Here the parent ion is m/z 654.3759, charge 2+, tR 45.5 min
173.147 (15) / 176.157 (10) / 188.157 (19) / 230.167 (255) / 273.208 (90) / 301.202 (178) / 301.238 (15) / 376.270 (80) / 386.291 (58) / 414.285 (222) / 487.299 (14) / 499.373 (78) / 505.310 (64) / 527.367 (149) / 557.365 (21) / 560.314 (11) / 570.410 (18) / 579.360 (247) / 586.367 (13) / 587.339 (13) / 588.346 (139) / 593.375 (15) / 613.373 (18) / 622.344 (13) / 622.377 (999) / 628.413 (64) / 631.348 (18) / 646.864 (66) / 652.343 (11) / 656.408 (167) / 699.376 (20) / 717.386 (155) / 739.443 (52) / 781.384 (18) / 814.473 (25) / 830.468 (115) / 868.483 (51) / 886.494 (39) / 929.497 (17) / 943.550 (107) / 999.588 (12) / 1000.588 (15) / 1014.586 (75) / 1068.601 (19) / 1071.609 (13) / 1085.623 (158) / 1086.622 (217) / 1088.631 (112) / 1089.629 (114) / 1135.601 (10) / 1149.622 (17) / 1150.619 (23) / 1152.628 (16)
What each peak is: cleaved tag (230.167) | a1 (273.208) | b1 (301.202) | y1 (376.270) | a2 (386.291) | b2 (414.285) | y2-H2O (487.299) | a3 (499.373) | y2 (505.310) | b3 (527.367) | y3-CH4SO (588.346) | prec-CH4SO^2 (622.377) | a4 (628.413) | y3 (652.343) | b4 (656.408) | y4-CH4SO (717.386) | b5-CH4SO (739.443) | y4 (781.384) | y5-CH4SO (830.468) | b6-CH4SO (868.483) | y6-CH4SO (943.550)
Assignment: [+229.1629]-ALIEM[+15.9949]EK[+229.1629]
Posterior probability: 99%
Error: -15.3 ppm | Bonds covered: 6 of 6 | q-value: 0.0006 | Source protein: Non-POU domain-containing octamer-binding protein (Nono, Q99K48) | Organism: Mus musculus | Measured neutral mass: 1306.737 Da | Order not fixed by the main ion series: none

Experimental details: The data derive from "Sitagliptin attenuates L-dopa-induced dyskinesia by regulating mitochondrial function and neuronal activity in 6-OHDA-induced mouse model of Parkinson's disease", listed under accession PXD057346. The origin of the sample is Mus musculus. The sample: run type: fraction series; material: striatum; mixed conditions: vehicle + L-dopa and sitagliptin + L-dopa; fraction: fraction 01. The digestion used trypsin. Instrument = Orbitrap Exploris 240; fragmentation = HCD.